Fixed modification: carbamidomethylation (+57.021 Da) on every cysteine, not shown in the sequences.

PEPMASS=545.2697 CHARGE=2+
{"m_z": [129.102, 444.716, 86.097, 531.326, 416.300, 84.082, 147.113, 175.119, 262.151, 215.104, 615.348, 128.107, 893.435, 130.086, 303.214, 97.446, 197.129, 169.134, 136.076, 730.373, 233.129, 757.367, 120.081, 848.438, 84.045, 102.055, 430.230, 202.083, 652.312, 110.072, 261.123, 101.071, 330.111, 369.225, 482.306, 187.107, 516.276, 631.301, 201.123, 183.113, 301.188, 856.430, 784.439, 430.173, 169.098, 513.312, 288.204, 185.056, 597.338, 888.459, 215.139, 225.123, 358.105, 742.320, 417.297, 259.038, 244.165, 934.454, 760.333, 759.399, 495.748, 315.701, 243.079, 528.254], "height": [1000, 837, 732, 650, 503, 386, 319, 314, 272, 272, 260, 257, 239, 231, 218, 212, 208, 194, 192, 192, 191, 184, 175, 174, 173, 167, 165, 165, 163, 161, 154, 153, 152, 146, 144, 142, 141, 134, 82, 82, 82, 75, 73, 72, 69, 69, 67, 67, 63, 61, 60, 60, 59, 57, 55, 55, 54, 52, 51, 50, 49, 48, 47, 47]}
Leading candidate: SNSWVNTGPK (probable)
Error: -0.2 ppm
Matched intensity: 25%
Protein match: Dedicator of cytokinesis protein 7 (Dock7, Q8R1A4)
Position in protein: 927-936
Measured neutral mass: 1088.525 Da
Residues the ladder does not order: S1-N2, S3-W4, N6-T7
Annotation: 84.082 (immonium K-NH3), 129.102 (y1-H2O), 130.086 (y1-NH3), 147.113 (y1), 185.056 (b2-NH3), 202.083 (b2), 244.165 (y2), 261.123 (a3), 301.188 (y3), 516.276 (y5), 597.338 (y6-H2O), 615.348 (y6), 888.459 (y8)

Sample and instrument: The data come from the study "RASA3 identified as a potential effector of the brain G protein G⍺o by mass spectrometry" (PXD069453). Taxonomy: Mus musculus. Sample details: material: whole brain lysate immunoprecipitate; treatment: control IgG IP; extract: gel plug in-gel tryptic digest. Digest: trypsin. Fragmentation by HCD; spectra measured on Q Exactive Plus.